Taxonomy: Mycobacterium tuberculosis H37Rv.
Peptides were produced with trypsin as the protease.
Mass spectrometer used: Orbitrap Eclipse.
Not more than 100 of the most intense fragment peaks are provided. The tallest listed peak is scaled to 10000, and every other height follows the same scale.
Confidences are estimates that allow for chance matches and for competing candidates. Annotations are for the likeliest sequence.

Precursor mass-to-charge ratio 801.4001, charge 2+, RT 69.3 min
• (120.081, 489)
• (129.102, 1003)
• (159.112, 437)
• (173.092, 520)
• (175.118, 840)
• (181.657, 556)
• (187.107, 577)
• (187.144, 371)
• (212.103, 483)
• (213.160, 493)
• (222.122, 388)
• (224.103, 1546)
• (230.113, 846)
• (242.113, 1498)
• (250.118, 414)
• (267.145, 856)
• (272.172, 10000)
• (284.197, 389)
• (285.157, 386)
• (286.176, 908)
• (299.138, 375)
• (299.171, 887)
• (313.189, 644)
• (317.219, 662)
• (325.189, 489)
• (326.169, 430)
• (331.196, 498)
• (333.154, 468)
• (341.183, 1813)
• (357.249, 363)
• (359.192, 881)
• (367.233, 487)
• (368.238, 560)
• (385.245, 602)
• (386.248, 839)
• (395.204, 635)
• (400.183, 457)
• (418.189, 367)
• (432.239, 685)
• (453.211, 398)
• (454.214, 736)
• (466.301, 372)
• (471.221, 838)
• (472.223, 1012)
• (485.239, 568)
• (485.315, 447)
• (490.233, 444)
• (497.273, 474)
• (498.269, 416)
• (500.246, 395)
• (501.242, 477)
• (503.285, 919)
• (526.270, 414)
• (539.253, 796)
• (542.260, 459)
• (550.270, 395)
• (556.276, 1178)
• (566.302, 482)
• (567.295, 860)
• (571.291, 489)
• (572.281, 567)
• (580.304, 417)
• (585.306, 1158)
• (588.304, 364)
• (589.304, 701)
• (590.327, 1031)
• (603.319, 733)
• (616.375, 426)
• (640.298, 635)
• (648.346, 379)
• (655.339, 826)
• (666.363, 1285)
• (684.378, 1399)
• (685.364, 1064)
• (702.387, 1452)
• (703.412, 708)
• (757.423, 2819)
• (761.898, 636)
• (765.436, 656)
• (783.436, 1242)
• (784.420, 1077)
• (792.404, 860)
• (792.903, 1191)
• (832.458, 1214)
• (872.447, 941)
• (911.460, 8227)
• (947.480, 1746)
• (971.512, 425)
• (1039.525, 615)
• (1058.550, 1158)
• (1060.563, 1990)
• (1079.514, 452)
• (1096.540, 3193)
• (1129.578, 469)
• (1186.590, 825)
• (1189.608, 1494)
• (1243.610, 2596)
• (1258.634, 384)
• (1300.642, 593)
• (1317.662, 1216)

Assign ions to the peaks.
y1 +R 175.118
y2 +P 272.172
y4 +ND 501.242
y5 +A 572.281
y6 +L 685.364
y8 +PE 911.460
y9 +Q 1039.525
y10 +G 1096.540
y11 +F 1243.610
b2 +AT 173.092
b4 +SV 359.192
y10-NH3 1079.514
b3-H2O 242.113
b4-H2O 341.183
a4 331.196
int(LAN) 299.171
int(FGQ) 333.154
int(PELAND) 640.298
imm F 120.081

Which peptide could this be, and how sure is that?
- ATSVFGQPELANDPR, very high, 99%

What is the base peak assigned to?
The peak at m/z 272.172 comes from y2, that is, the last 2 residues (PR), charge 1+.